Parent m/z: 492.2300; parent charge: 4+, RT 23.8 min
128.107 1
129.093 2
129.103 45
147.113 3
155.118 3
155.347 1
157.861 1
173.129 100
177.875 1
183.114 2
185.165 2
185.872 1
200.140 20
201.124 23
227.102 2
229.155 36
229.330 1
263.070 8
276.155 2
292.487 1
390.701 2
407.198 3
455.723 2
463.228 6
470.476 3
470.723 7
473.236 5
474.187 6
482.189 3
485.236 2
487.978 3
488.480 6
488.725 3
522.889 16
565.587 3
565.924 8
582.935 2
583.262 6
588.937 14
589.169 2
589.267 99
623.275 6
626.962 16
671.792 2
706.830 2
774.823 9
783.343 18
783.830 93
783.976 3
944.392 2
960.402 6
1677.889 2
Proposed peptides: {"SLAKPETDKEQ(deam)DSEMEK": "98%"}
PTMs: deamidation on Q11 | Formula: C80H132N20O35S | Monoisotopic mass: 1964.8885 Da | Bond coverage: 8 of 16 | Observed mass: 1964.891 Da
Interpreted peaks:
- 129.103: y1-H2O
- 147.113: y1
- 173.129: a2
- 183.114: b2-H2O
- 200.140: AK internal
- 201.124: b2
- 227.102: PE internal
- 276.155: y2
- 407.198: y3
- 470.476: y16++++
- 470.723: y16++++ 13C
- 487.978: p-NH3++++
- 522.889: y13+++
- 565.587: y14+++
- 589.267: y15+++
- 623.275: y5
- 626.962: y16+++
- 706.830: b13-H2O++
- 774.823: y13-H2O++
- 783.830: y13++

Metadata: Sample source (organism): Homo sapiens. Protease: trypsin. Fragmented using HCD.